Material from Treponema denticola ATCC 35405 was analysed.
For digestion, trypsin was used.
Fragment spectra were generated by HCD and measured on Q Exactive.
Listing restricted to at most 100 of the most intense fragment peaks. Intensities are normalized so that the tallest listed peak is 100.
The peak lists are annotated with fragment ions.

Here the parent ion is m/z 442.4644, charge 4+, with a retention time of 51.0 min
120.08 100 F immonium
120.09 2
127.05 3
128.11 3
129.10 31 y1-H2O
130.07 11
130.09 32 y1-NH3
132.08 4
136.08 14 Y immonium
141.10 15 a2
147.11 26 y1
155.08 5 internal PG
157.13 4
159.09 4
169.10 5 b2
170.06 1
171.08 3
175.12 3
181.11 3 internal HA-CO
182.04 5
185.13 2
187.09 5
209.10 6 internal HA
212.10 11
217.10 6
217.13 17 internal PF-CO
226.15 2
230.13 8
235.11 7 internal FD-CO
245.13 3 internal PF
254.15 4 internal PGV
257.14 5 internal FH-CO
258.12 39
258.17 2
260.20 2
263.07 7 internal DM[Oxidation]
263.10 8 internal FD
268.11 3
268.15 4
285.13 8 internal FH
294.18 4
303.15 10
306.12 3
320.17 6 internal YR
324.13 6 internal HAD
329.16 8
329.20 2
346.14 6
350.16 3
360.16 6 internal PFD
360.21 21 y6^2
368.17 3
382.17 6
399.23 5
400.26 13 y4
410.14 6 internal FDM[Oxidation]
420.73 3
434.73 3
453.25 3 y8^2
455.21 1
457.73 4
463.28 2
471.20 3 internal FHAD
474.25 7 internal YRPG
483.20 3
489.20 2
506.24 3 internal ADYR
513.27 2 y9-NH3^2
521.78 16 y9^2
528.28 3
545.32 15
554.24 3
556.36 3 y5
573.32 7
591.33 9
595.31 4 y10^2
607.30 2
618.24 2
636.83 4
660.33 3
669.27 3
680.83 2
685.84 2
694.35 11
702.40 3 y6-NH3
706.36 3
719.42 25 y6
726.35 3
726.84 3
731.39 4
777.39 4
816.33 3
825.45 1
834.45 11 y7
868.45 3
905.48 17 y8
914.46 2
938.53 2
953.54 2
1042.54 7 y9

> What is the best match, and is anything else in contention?
  APFDM[Oxidation]FHADYRPGVK | 0.99

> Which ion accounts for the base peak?
m/z 120.08 is F immonium: the immonium ion of phenylalanine.